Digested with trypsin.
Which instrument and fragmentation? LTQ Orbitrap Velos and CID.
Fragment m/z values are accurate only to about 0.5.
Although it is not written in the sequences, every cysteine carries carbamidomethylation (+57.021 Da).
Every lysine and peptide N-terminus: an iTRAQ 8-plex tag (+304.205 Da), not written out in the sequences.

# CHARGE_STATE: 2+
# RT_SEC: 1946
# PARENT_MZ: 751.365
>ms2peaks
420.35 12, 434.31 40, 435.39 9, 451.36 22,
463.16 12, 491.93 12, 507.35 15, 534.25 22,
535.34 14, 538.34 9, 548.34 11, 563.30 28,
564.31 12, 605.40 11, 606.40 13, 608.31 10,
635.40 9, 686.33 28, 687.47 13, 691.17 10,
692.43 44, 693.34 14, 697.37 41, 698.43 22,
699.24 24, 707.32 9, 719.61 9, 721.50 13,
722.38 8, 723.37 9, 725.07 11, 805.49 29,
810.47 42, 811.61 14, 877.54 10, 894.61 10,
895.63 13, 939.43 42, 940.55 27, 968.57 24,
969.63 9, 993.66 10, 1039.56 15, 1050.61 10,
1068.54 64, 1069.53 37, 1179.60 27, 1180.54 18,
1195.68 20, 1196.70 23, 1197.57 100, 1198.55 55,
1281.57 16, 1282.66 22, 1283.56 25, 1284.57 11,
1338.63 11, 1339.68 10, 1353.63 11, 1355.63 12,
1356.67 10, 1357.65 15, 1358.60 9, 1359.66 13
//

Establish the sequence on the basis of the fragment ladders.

Precursor record: m/z 751.365 | charge 2+ | neutral mass 1500.715 Da.

y series, read from the C-terminus, beginning at water plus a proton (19.018):
y? 463.16: +444.14 = a gap of unknown composition
y? 534.25: +71.09 = A
y? 697.37: +163.12 = Y
y? 810.47: +113.10 = L/I
y? 939.43: +128.96 = E
y? 1068.54: +129.11 = E
Last y ion to whole peptide (MH+): 433.18 = E with the terminal +304.21

Beginning at a proton (1.007), read the b ions from the N-terminus:
b1 434.31: +433.30 = E with the terminal +304.21
b2 563.30: +128.99 = E
b3 692.43: +129.13 = E
b4 805.49: +113.06 = L/I
b5 968.57: +163.08 = Y
b6 1039.56: +70.99 = A
Between the last b ion and the whole peptide (MH+ - H2O): 444.15 = a gap of unknown composition

These steps get as far as EEELYA<444.14>, leaving the gaps open. L is written for L/I.

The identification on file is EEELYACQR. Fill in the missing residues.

444.14: C[Carbamidomethyl]QR, 444.190 by calculation
Whole peptide: calculated 1500.719 Da, measured 1500.715.

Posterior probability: 99%
Peak identities: 434.31 b1, 435.39 b1 13C, 463.16 y3, 534.25 y4, 563.30 b2, 564.31 b2 13C, 692.43 b3, 693.34 b3 13C, 697.37 y5, 698.43 y5 13C, 805.49 b4, 810.47 y6, 811.61 y6 13C, 939.43 y7, 940.55 y7 13C, 968.57 b5, 969.63 b5 13C, 1039.56 b6, 1068.54 y8, 1069.53 y8 13C